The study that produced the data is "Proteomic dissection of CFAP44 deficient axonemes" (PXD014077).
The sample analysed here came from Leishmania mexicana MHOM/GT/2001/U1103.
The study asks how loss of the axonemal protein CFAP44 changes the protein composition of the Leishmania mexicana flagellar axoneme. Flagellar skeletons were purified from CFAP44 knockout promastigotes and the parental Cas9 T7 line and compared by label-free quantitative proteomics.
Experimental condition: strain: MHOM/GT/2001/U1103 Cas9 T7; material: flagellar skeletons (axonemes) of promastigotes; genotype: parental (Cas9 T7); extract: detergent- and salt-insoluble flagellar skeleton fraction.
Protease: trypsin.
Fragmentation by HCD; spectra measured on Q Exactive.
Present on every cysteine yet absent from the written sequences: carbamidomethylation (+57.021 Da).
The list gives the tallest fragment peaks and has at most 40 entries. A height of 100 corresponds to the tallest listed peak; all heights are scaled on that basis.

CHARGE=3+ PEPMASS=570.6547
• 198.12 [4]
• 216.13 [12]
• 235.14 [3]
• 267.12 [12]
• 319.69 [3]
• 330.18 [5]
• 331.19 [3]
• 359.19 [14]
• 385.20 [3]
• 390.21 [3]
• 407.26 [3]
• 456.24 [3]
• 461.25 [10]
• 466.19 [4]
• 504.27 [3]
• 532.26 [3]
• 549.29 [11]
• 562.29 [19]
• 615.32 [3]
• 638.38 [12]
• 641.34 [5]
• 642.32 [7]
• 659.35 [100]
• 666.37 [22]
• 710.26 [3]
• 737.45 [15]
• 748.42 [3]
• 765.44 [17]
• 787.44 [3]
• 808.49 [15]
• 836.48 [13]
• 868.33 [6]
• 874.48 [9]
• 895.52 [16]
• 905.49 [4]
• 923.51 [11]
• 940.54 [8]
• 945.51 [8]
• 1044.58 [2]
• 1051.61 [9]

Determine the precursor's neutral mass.
1708.942 Da, the result of (m/z minus 1.00728) times 3.

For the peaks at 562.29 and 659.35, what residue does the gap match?
Measured gap 97.06 versus residue mass 97.05: a match to proline (P).

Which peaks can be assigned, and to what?
390.21 is y3 +SQR | 461.25 is y4 +A | 562.29 is y5 +T | 659.35 is y6 +P | 330.18 is y6++ | 787.44 is y7 +K | 874.48 is y8 +S | 945.51 is y9 +A | 1044.58 is y10 +V | 359.19 is b3 +AMR | 456.24 is b4 +P | 666.37 is b6 +PL | 765.44 is b7 +V | 836.48 is b8 +A | 923.51 is b9 +S | 1051.61 is b10 +K | 641.34 is y6-H2O | 642.32 is y6-NH3 | 748.42 is b7-NH3 | 331.19 is a3 | 638.38 is a6 | 737.45 is a7 | 808.49 is a8 | 895.52 is a9 | 198.12 is int SK-H2O | 216.13 is int SK | 407.26 is int PPLV

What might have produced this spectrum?
AMRPPLVASKPTASQR (confidence 99%)